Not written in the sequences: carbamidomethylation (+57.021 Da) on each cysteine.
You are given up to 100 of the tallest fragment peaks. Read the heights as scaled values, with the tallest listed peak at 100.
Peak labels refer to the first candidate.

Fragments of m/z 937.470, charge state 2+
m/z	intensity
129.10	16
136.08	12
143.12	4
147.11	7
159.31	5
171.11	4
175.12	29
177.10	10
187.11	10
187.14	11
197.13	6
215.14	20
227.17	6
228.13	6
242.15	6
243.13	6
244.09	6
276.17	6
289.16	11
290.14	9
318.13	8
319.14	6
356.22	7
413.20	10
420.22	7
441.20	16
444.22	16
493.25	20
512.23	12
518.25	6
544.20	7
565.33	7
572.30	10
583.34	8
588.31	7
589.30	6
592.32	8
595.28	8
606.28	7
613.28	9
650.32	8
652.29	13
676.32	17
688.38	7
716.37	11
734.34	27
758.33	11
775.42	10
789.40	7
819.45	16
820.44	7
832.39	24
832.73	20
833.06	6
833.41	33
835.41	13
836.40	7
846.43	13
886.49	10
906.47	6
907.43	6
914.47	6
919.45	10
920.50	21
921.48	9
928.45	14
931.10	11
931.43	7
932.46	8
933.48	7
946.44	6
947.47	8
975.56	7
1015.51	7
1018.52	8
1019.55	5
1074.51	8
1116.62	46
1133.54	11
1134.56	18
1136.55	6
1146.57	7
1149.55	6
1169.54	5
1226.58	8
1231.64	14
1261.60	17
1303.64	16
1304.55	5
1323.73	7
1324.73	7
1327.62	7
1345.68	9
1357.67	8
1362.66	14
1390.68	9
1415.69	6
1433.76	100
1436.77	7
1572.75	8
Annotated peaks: y1 (175.12), a2 (187.14), b2-H2O (197.13), b2 (215.14), int(GGL) (228.13), y3 (289.16), int(GFGG) (319.14), int(DPVT) (413.20), y5 (493.25), b5-NH3 (512.23), y6 (592.32), y7-NH3 (688.38), b7 (758.33), y9 (819.45), y10 (920.50), y12 (1116.62), b12 (1169.54), y13 (1231.64), y14 (1345.68)
Call: TLADQNDPVTGGLVGFGGR
Chance of being right: 99%
Modified residues: none
Formula: C80H128N24O28
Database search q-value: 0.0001

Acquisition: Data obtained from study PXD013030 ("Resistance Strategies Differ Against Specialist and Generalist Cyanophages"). Sample details: organism: Synechococcus; treatment: cyanophage infection. Digestion was done with trypsin. The instrument in this experiment was Q Exactive; ions were fragmented by HCD.